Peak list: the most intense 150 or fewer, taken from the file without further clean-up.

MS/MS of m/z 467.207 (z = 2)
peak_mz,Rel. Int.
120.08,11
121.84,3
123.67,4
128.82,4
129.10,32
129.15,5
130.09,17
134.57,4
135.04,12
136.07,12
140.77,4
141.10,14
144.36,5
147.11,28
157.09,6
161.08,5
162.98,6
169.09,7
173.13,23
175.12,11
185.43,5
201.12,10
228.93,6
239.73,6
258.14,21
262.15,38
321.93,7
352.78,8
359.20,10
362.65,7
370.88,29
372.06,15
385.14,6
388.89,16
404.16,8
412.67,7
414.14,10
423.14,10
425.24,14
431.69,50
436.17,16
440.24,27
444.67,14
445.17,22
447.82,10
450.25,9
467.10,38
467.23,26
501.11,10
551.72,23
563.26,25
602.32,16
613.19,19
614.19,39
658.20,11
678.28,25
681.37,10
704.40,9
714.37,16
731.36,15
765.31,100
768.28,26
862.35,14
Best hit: APSDWDSR (prob. 0.99)
Elemental formula: C39H56N12O15; Theoretical neutral mass: 932.3988 Da; Intensity explained: 27%; Backbone bonds with an ion: 6 of 7; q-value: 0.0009; Source protein: Osteopontin (SPP1, P10451); Organism: Homo sapiens; Measured neutral mass: 932.399 Da; Termini: one end was not made by the enzyme; Order taken from the database: W5-D6
What each peak is:
141.10 → a2
169.09 → b2
175.12 → y1
262.15 → y2
431.69 → y7++
563.26 → y4
678.28 → y5
765.31 → y6

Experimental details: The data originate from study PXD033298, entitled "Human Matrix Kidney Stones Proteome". Origin (species): Homo sapiens. Sample conditions: material: kidney matrix stone; clinical group: nephrolithiasis; extract: guanidine HCl/EDTA protein extract, tryptic digest. The enzyme used for digestion was trypsin. Measurements were performed with Orbitrap Fusion as the instrument.